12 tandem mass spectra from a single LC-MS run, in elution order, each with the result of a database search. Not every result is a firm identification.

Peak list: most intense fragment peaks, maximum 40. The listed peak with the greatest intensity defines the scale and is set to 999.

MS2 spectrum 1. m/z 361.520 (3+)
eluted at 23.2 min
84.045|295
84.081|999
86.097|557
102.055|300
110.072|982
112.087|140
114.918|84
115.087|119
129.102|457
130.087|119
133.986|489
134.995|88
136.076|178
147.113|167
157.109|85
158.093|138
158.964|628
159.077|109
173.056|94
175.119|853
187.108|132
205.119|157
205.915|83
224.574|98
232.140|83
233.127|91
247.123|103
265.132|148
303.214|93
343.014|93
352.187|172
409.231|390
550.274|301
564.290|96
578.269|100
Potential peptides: unidentified

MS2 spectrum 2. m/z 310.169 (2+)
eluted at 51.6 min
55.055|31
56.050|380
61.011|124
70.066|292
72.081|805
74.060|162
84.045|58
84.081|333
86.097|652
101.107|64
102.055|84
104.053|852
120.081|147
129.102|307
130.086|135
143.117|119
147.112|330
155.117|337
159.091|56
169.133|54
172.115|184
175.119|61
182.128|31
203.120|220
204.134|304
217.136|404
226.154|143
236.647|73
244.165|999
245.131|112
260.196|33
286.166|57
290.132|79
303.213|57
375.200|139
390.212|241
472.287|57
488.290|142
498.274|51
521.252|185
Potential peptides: not identified

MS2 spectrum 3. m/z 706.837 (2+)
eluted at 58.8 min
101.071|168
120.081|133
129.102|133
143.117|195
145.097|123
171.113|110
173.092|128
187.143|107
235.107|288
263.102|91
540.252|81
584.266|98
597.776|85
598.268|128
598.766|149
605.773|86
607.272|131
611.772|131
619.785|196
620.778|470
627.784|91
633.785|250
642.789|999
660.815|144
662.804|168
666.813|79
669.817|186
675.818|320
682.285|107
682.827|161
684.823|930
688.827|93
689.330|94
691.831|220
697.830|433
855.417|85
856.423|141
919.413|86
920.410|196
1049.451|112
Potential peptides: no peptide assigned

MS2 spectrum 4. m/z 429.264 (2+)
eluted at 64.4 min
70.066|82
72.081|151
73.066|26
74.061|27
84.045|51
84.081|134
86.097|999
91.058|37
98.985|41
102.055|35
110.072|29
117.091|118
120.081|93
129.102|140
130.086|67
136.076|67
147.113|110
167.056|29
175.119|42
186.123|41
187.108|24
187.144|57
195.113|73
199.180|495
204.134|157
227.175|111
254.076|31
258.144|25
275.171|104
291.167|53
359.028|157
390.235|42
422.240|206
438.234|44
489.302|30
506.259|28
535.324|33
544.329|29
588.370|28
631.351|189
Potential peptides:
- LLSGLAQR, probability 25%
- IIERAQK, probability 5%
- something else, probability 70%
Peaks accounted for (top candidate): 84.045 is imm. Q-NH3; 86.097 is imm. L/I; 175.119 is y1+; 199.180 is a2+; 227.175 is b2+; 258.144 is internal LSG; 544.329 is y5+; 631.351 is y6+

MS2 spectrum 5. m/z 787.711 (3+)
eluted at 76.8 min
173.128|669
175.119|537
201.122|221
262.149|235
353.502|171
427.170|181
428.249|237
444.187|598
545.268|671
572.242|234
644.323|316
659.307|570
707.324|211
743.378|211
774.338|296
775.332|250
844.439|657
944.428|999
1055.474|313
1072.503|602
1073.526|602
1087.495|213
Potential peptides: unidentified

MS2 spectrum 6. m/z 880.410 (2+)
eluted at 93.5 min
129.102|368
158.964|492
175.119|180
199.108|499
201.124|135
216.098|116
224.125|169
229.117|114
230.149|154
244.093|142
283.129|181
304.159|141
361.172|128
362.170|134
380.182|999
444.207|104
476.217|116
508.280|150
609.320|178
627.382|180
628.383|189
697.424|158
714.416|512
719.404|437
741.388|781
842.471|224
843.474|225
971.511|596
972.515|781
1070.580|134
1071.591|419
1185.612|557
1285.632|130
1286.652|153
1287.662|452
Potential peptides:
- LSQM[Oxidation]SSTDWVTKPTY, probability 80%
- something else, probability 20%
Peaks accounted for: 201.124 is b2+; 283.129 is y2+; 362.170 is y3-H2O+; 380.182 is y3+; 476.217 is b4+; 508.280 is y4+; 609.320 is y5+
Probable co-eluting peptide: LDDQTDVEQSPLLER [z=2] - 175.119 is y1+; 229.117 is b2+; 304.159 is y2+; 627.382 is y5+; 714.416 is y6+; 842.471 is y7+; 971.511 is y8+; 1070.580 is y9+; 1185.612 is y10+; 1286.652 is y11+

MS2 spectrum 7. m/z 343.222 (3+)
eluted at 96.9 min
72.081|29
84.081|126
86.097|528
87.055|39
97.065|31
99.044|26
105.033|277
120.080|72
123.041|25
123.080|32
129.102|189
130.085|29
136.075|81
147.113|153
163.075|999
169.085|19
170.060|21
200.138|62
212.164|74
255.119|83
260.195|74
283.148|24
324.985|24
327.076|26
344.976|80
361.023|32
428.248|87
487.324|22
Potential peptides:
- AKIDINLLK, probability 95%
Peaks accounted for: 84.081 is imm. K-NH3; 86.097 is imm. L/I; 87.055 is imm. N; 129.102 is y1-H2O+; 130.085 is y1-NH3+; 147.113 is y1+; 200.138 is b2+; 260.195 is y2+; 428.248 is b4+; 487.324 is y4+

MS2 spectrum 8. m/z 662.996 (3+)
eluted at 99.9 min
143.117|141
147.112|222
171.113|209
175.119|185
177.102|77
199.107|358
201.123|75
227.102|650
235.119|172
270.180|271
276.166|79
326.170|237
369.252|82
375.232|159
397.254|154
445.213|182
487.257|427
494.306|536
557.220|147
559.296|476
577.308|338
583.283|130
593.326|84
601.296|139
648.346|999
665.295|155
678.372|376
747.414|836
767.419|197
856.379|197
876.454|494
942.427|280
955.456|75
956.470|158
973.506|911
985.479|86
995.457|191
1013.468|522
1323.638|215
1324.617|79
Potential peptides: none found

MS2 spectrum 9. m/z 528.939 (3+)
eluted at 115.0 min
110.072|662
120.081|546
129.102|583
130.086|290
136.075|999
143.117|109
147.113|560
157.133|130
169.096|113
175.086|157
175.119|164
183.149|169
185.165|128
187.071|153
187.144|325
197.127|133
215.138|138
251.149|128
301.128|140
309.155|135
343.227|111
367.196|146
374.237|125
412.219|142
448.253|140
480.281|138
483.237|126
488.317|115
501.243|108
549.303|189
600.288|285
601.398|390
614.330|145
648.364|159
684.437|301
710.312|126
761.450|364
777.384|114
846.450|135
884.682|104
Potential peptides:
- HYSIIYNDVLGYK, probability 95%
Peaks accounted for: 110.072 is imm. H; 129.102 is y1-H2O+; 130.086 is y1-NH3+; 136.075 is imm. Y; 147.113 is y1+; 301.128 is b2+; 367.196 is y3+; 480.281 is y4+; 483.237 is b4-H2O+; 501.243 is b4+; 614.330 is b5+; 777.384 is b6+

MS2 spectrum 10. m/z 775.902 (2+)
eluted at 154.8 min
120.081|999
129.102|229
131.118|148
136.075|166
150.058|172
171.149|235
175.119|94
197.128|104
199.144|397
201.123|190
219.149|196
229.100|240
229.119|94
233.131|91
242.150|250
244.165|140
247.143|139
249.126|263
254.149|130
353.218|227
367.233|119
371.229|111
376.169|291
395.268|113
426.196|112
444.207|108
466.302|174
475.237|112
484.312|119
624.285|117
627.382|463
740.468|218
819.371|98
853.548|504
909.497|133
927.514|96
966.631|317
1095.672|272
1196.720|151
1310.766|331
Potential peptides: none found

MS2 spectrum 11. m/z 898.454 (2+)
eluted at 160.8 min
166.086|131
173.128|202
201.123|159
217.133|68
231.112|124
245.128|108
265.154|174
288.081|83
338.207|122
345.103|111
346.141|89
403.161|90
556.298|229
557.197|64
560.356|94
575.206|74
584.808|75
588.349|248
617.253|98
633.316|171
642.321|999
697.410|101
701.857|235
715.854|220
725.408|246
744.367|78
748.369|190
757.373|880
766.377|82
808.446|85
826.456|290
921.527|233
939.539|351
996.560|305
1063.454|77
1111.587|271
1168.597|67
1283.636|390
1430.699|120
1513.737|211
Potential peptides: no reliable match

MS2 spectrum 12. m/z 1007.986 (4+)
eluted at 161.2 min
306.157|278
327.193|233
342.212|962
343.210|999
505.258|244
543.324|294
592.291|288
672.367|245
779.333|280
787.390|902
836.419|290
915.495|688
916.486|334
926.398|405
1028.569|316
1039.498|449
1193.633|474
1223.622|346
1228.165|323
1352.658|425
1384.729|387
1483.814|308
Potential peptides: not identified

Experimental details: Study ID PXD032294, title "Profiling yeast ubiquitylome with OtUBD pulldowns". Sample source (organism): Saccharomyces cerevisiae. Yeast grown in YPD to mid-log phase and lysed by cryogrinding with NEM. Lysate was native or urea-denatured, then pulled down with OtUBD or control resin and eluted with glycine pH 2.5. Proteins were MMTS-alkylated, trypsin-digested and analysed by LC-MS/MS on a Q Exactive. Digestion was done with trypsin. Spectra from Q Exactive.